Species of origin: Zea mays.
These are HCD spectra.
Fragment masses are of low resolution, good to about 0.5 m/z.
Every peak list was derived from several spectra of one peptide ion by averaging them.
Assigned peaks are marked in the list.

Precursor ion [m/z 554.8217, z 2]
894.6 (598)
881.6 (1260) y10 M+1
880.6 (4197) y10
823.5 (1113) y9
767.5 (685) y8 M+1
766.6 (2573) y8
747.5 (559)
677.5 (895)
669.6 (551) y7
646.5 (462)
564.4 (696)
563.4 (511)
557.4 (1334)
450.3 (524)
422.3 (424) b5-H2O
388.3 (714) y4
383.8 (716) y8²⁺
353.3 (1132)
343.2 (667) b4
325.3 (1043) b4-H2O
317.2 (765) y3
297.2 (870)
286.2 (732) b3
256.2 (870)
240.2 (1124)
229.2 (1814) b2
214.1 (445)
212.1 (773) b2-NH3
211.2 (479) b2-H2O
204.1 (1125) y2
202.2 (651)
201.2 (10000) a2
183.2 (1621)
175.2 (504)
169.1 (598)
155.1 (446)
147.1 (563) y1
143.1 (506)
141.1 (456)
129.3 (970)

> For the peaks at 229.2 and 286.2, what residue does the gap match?
Delta = 57.0; match: glycine (G) (residue mass 57.0).

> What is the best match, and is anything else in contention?
DLGGPLPAAIGK (0.99)

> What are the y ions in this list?
y1, y2, y3, y4, y7, y8, y9 and y10.

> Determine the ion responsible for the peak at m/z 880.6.
The ion y10 accounts for m/z 880.6: the last 10 residues (GGPLPAAIGK), charge 1+.

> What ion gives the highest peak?
The ion at m/z 201.2 is a2, corresponding to the first 2 residues (DL), charge 1+, minus CO.